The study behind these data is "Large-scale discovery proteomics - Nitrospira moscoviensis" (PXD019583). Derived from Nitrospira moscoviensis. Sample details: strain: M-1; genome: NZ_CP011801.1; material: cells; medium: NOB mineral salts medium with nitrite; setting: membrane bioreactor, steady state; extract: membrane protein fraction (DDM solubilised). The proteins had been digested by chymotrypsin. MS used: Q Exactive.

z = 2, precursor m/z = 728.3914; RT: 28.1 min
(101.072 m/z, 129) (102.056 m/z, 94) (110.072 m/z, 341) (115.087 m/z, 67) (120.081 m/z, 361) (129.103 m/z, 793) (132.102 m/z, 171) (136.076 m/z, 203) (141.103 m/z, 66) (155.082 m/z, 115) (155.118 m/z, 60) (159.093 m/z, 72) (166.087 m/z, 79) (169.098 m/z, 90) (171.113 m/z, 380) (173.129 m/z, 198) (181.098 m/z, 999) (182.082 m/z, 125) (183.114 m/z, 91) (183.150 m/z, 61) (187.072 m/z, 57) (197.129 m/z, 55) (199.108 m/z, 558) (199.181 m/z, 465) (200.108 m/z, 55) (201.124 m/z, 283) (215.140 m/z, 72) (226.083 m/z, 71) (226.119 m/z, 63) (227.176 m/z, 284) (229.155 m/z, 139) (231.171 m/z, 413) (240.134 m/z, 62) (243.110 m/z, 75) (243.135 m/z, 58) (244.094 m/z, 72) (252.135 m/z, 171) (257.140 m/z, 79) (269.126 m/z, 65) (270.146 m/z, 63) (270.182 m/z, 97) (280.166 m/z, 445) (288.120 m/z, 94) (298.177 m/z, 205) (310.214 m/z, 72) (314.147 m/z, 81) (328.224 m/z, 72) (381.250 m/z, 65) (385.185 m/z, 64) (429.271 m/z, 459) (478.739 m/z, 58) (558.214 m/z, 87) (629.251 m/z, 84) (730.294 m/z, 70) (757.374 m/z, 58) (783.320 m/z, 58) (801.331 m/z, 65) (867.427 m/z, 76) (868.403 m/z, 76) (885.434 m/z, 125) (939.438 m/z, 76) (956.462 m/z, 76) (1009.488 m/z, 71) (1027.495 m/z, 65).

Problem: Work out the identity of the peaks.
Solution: 101.072 = imm Q; 102.056 = imm E; 132.102 = y1; 199.181 = a2; 227.176 = b2; 231.171 = y2; 240.134 = internal AAP; 252.135 = internal APT-H2O; 270.146 = internal APT; 280.166 = internal PTV-H2O; 288.120 = internal TAD; 298.177 = internal PTV; 310.214 = b3-H2O; 314.147 = internal NQA; 328.224 = b3; 381.250 = b4-H2O; 385.185 = internal NQAA; 429.271 = y4; 757.374 = b7; 867.427 = b8-H2O; 868.403 = b8-NH3; 885.434 = b8; 939.438 = b9-NH3; 956.462 = b9; 1009.488 = b10-H2O

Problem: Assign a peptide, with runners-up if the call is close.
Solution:
1. LLTADENQAAPTVL [0.99]

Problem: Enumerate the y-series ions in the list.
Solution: y1, y2 and y4.